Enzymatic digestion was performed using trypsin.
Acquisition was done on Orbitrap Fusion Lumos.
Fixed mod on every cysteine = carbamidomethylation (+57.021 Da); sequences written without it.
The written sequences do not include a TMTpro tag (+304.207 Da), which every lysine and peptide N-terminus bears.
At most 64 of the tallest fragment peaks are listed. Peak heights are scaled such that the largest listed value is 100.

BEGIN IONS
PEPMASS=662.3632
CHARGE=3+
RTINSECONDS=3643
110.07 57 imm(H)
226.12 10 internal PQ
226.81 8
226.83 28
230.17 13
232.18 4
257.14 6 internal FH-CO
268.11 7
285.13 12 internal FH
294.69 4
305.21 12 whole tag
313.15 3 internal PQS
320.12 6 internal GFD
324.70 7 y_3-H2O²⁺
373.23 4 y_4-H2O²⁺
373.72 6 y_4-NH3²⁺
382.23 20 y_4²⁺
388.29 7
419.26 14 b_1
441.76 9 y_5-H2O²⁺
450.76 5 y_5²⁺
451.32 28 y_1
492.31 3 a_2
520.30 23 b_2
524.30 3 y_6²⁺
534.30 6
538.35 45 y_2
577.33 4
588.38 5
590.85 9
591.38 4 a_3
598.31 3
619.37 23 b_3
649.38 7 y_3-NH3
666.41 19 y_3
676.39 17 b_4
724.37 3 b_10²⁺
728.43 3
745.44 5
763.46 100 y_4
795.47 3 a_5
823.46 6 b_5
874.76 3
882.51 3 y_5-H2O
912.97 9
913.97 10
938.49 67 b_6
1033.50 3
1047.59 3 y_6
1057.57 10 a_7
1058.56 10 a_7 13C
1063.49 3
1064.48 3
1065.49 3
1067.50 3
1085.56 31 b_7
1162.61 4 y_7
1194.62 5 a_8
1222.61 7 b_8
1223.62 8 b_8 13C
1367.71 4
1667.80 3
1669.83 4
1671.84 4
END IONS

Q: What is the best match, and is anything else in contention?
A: NTVGFDFHPQSK (high, 99%)

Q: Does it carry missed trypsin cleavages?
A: The peptide contains none.

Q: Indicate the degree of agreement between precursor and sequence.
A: Since the calculated m/z is 662.3627, the error works out to +0.7 ppm.

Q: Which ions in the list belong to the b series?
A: b1, b2, b3, b4, b5, b6, b7, b8 and b10.